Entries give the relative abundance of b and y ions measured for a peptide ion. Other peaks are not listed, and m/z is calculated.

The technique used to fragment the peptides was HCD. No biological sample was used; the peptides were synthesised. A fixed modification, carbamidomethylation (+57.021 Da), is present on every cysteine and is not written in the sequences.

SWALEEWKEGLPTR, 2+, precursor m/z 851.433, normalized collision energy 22
175.1190,15 <y1>; 274.1186,38 <b2>; 345.1557,65 <b3>; 373.2194,100 <y3>; 458.2398,17 <b4>; 486.3035,11 <y4>; 493.7745,2 <y8 2+>; 543.3250,57 <y5>
558.2958,2 <y9 2+>; 587.2824,19 <b5>; 622.8171,10 <y10 2+>; 672.3675,55 <y6>; 679.3591,46 <y11 2+>; 714.8777,87 <y12 2+>; 716.3250,26 <b6>; 800.4625,45 <y7>
807.9174,8 <y13 2+>; 902.4043,14 <b7>; 986.5418,47 <y8>; 1030.4993,8 <b8>; 1115.5844,39 <y9>; 1159.5419,21 <b9>; 1216.5634,7 <b10>; 1244.6270,39 <y10>
1329.6473,26 <b11>; 1357.7111,12 <y11>; 1428.7482,15 <y12>; 1527.7478,3 <b13>

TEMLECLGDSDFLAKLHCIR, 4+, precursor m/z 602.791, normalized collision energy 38
175.1190,33 <y1>; 231.0975,100 <b2>; 276.1620,1 <y6 3+>; 288.2030,10 <y2>; 293.1499,4 <y4 2+>; 349.6920,4 <y5 2+>; 362.1380,51 <b3>; 413.7394,10 <y6 2+>
448.2337,40 <y3>; 449.2580,25 <y7 2+>; 475.2221,18 <b4>; 505.8000,18 <y8 2+>; 579.3342,27 <y9 2+>; 585.2926,81 <y4>; 604.2647,16 <b5>; 636.8477,9 <y10 2+>
680.3637,26 <y11 2+>; 698.3766,85 <y5>; 737.8772,10 <y12 2+>; 764.2953,6 <b6>; 766.3879,43 <y13 2+>; 822.9299,9 <y14 2+>; 826.4716,55 <y6>; 897.5087,83 <y7>
902.9453,3 <y15 2+>; 1010.5928,30 <y8>; 1157.6613,9 <y9>; 1359.7202,2 <y11>; 1531.7686,2 <y13>

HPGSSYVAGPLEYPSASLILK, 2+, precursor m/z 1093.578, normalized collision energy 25
147.1128,1 <y1>; 235.1190,58 <b2>; 260.1969,8 <y2>; 373.2809,4 <y3>; 629.2678,2 <b6>; 679.8224,2 <b13 2+>; 728.3362,13 <b7>; 799.3734,14 <b8>
828.5189,10 <y8>; 850.8994,6 <b17 2+>; 856.3948,8 <b9>; 907.4414,6 <b18 2+>; 963.9835,8 <b19 2+>; 976.5224,17 <y19 2+>; 991.5823,11 <y9>; 1020.5255,7 <b20 2+>
1025.0488,100 <y20 2+>; 1195.5742,8 <b12>; 1330.7617,10 <y12>; 1358.6376,16 <b13>; 1387.7832,18 <y13>; 1458.8203,12 <y14>; 1557.8887,2 <y15>; 1813.8755,2 <b18>
1952.0375,17 <y19>

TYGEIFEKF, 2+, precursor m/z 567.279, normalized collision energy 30
166.0863,14 <y1>; 265.1183,34 <b2>; 294.1812,31 <y2>; 322.1397,9 <b3>; 423.2238,13 <y3>; 451.1823,10 <b4>; 516.7555,5 <y8 2+>; 564.2664,2 <b5>
570.2922,23 <y4>; 683.3763,16 <y5>; 812.4189,7 <y6>; 869.4404,100 <y7>; 1032.5037,9 <y8>

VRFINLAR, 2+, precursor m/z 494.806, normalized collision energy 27
175.1190,100 <y1>; 246.1561,8 <y2>; 256.1768,27 <b2>; 315.6897,5 <b5 2+>; 359.2401,6 <y3>; 367.2214,2 <y6 2+>; 372.2318,9 <b6 2+>; 403.2452,3 <b3>
407.7503,2 <b7 2+>; 445.2720,11 <y7 2+>; 473.2831,29 <y4>; 516.3293,6 <b4>; 586.3671,18 <y5>; 630.3722,19 <b5>; 733.4355,80 <y6>; 743.4563,26 <b6>
814.4934,65 <b7>

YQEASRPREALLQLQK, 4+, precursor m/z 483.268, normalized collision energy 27
147.1128,9 <y1>; 275.1714,2 <y2>; 292.1292,8 <b2>; 388.2554,5 <y3>; 434.5581,1 <b11 3+>; 472.2528,2 <b12 3+>; 503.9669,8 <y13 3+>; 514.9390,4 <b13 3+>
516.3140,4 <y4>; 546.9810,87 <y14 3+>; 589.6672,100 <y15 3+>; 595.3198,2 <b15 3+>; 598.3615,2 <y10 2+>; 651.3335,16 <b11 2+>; 707.8755,10 <b12 2+>; 771.9048,10 <b13 2+>
828.4468,3 <b14 2+>

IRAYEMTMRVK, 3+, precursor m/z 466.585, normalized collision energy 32
147.1128,15 <y1>; 246.1812,3 <y2>; 267.1650,4 <y4 2+>; 270.1924,6 <b2>; 317.1714,8 <b5 2+>; 317.6889,10 <y5 2+>; 341.2296,9 <b3>; 383.2091,8 <y6 2+>
402.2823,13 <y3>; 433.2155,2 <b7 2+>; 504.2929,45 <b4>; 533.3228,49 <y4>; 576.7863,19 <b9 2+>; 626.3205,4 <b10 2+>; 633.3355,100 <b5>; 634.3705,92 <y5>
642.8312,3 <y10 2+>; 764.3760,18 <b6>; 765.4109,27 <y6>; 865.4236,2 <b7>; 894.4536,3 <y7>

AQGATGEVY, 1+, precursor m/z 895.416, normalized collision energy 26
182.0812,1 <y1>; 200.1030,11 <b2>; 257.1244,17 <b3>; 281.1496,7 <y2>; 328.1616,16 <b4>; 410.1922,2 <y3>; 429.2092,23 <b5>; 467.2137,3 <y4>
486.2307,15 <b6>; 568.2613,32 <y5>; 615.2733,77 <b7>; 639.2985,5 <y6>; 696.3199,73 <y7>; 714.3417,100 <b8>; 824.3785,3 <y8>

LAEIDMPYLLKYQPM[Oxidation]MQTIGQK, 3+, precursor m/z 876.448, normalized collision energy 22
185.1284,15 <b2>; 314.1711,31 <b3>; 332.1928,4 <y3>; 427.2551,12 <b4>; 525.2595,19 <y9 2+>; 542.2820,15 <b5>; 673.3225,23 <b6>; 734.8680,12 <y12 2+>
789.9155,12 <b13 2+>; 791.4100,8 <y13 2+>; 978.0101,100 <y16 2+>; 1043.5303,27 <y17 2+>; 1049.5118,23 <y9>; 1101.0438,50 <y18 2+>; 1157.5858,23 <y19 2+>; 1222.1072,15 <y20 2+>

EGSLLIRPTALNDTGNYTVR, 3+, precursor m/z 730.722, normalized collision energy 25
175.1190,6 <y1>; 187.0713,4 <b2>; 274.1034,15 <b3>; 274.1874,3 <y2>; 375.2350,10 <y3>; 387.1874,8 <b4>; 405.7089,5 <y7 2+>; 463.2223,2 <y8 2+>
500.2715,10 <b5>; 519.8007,5 <b10 2+>; 520.2438,3 <y9 2+>; 538.2984,11 <y4>; 576.3428,4 <b11 2+>; 576.7858,4 <y10 2+>; 612.3044,3 <y11 2+>; 613.3555,2 <b6>
633.3643,3 <b12 2+>; 652.3413,12 <y5>; 690.8777,3 <b13 2+>; 709.3628,63 <y6>; 711.3546,11 <y13 2+>; 741.4016,5 <b14 2+>; 769.4567,9 <b7>; 789.4052,41 <y14 2+>
810.4105,44 <y7>; 845.9472,100 <y15 2+>; 902.4892,74 <y16 2+>; 925.4374,33 <y8>; 959.0312,19 <y17 2+>; 967.5571,2 <b9>; 1002.5472,15 <y18 2+>; 1031.0580,6 <y19 2+>
1038.5942,14 <b10>; 1039.4803,36 <y9>; 1151.6783,12 <b11>; 1152.5643,3 <y10>; 1265.7212,3 <b12>; 1380.7482,2 <b13>; 1421.7019,2 <y13>